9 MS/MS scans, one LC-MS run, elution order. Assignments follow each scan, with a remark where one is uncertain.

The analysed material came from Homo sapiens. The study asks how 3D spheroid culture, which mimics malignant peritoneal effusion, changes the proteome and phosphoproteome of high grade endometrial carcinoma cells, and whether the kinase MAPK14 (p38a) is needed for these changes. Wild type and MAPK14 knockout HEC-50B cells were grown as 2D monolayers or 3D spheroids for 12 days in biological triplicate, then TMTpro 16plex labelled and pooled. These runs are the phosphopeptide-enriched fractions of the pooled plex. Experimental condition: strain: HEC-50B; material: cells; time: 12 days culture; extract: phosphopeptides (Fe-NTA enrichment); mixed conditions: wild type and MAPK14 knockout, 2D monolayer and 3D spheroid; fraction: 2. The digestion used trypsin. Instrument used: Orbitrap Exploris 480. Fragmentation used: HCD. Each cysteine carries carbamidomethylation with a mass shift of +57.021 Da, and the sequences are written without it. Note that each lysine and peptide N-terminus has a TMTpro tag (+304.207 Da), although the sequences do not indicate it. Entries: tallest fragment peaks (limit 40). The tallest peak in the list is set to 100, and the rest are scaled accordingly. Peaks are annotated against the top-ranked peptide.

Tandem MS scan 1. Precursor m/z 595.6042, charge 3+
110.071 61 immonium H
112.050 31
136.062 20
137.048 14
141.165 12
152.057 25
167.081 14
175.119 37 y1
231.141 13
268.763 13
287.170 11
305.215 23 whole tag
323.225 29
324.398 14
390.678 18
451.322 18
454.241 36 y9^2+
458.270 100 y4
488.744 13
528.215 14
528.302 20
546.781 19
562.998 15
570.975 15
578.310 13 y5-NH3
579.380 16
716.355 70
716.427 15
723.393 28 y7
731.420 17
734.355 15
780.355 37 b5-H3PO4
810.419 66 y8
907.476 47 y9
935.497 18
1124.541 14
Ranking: {"S(+79.97)GSM(+15.99)DPSGAHPSVR": "tentative", "SGS(+79.97)M(+15.99)DPSGAHPSVR": "doubtful"}
The site of the modification is ambiguous.
Neutral mass: 1783.791 Da

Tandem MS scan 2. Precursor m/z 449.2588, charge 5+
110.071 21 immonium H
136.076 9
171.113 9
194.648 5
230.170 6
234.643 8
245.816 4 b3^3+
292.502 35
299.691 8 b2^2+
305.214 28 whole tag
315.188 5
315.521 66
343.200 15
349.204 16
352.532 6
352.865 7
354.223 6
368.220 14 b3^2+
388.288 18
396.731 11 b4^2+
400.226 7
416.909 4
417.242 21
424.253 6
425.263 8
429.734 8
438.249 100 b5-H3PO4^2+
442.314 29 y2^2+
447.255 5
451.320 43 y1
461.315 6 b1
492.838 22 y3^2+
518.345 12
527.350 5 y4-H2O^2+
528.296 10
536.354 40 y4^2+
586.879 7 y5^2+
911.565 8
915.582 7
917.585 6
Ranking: {"RHHGT(+79.97)PTSTKK": "leaning", "RHHGTPTS(+79.97)TKK": "doubtful"}
The site of the modification is ambiguous.
Neutral mass: 2241.258 Da

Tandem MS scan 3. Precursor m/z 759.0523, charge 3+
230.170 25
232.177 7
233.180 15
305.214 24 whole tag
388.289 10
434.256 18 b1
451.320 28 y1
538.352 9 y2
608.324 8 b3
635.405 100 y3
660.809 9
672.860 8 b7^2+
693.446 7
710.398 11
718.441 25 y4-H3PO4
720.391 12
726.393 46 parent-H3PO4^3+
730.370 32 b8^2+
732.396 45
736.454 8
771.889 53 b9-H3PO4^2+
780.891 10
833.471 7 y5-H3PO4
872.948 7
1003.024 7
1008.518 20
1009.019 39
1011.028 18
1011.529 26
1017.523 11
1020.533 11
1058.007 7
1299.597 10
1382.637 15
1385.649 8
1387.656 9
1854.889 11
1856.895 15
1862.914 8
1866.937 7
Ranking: {"ESSSCGKDT(+79.97)PSK": "fairly confident"}
PTMs: phosphorylation on T9
Precursor mass error: -1.5 ppm
Matched intensity: 48%
Neutral mass: 2274.135 Da

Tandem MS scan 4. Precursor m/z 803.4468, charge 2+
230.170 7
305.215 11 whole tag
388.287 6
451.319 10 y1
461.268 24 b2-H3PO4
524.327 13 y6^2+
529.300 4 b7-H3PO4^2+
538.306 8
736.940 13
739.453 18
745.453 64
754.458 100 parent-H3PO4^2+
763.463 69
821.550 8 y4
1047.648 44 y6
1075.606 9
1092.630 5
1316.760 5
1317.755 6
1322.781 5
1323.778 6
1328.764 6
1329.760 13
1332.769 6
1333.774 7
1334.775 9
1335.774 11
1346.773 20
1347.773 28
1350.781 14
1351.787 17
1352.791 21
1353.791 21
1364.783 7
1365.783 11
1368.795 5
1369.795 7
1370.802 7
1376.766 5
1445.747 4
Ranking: {"SS(+79.97)PELTRK": "fairly confident"}
PTMs: phosphorylation on S2
Precursor mass error: +0.4 ppm
Matched intensity: 33%
Neutral mass: 1604.879 Da

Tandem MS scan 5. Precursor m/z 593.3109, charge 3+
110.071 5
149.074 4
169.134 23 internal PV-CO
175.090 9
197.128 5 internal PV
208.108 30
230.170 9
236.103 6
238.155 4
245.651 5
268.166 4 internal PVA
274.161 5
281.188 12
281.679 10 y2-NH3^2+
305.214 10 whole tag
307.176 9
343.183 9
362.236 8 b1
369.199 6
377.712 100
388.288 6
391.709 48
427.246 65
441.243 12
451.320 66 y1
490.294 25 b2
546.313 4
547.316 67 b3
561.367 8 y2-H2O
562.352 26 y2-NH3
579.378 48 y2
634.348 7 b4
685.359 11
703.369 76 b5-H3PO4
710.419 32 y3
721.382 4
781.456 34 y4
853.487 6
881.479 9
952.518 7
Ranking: {"GQGSS(+79.97)PVAMQK": "confident"}
PTMs: phosphorylation on S5
Precursor mass error: +1.0 ppm
Matched intensity: 54%
Neutral mass: 1776.911 Da

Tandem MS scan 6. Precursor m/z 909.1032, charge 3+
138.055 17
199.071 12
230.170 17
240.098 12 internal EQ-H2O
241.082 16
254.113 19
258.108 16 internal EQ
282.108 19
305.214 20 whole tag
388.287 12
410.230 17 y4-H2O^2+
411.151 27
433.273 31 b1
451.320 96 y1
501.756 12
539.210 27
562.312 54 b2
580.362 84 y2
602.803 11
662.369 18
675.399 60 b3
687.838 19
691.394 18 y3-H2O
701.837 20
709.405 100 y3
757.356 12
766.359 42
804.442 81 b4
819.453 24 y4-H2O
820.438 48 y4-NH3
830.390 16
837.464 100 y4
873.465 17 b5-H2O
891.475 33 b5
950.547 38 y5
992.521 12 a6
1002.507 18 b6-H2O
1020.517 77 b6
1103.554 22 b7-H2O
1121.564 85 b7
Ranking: {"QEIESETTS(+79.97)EEQIQEEK": "tentative", "QEIESETT(+79.97)SEEQIQEEK": "tentative"}
The site of the modification is ambiguous.
Neutral mass: 2724.288 Da

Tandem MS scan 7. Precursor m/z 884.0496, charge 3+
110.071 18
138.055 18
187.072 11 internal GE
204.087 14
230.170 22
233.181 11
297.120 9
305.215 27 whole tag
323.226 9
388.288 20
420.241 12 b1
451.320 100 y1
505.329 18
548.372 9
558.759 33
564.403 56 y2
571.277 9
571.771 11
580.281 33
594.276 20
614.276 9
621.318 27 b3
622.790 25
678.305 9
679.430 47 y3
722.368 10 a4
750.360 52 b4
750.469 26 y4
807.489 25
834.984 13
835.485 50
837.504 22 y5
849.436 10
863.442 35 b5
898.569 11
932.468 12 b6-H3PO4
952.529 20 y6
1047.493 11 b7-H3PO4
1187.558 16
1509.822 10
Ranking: {"DSNELS(+79.97)DS(+79.97)AGEEDSADLK": "confident"}
PTMs: phosphorylation on S6 and phosphorylation on S8
Precursor mass error: +1.5 ppm
Matched intensity: 52%
Neutral mass: 2649.127 Da

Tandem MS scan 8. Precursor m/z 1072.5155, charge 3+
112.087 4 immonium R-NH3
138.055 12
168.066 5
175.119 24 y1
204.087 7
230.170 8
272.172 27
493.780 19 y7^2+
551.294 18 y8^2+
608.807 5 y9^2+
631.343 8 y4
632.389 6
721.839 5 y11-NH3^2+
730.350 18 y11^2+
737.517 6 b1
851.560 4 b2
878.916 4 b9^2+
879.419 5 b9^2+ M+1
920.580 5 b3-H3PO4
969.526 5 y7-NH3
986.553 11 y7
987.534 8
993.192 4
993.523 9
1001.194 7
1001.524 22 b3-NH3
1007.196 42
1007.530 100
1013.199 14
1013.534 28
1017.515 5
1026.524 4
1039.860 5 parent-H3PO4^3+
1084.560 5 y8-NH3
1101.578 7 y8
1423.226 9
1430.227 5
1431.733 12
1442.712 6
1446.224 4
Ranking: {"KNS(+79.97)ITEIS(+79.97)DNEDDLLEYHRR": "tentative", "KNS(+79.97)IT(+79.97)EISDNEDDLLEYHRR": "doubtful", "KNSIT(+79.97)EIS(+79.97)DNEDDLLEYHRR": "doubtful"}
The site of the modification is ambiguous.
Neutral mass: 3214.525 Da

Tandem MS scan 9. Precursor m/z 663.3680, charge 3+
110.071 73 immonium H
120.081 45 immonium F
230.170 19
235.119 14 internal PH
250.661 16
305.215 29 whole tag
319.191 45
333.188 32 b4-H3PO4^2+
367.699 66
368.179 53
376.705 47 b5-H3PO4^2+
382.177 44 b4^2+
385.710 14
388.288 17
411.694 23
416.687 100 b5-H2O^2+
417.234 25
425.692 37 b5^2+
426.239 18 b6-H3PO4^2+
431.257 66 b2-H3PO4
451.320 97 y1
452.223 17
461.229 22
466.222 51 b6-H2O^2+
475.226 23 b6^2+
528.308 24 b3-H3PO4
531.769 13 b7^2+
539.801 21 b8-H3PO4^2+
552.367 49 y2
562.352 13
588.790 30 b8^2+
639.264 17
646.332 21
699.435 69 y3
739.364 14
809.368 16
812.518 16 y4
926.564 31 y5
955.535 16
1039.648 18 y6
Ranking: {"GS(+79.97)PHSVINIFTK": "confident"}
PTMs: phosphorylation on S2
Precursor mass error: +1.6 ppm
Matched intensity: 70%
Neutral mass: 1987.082 Da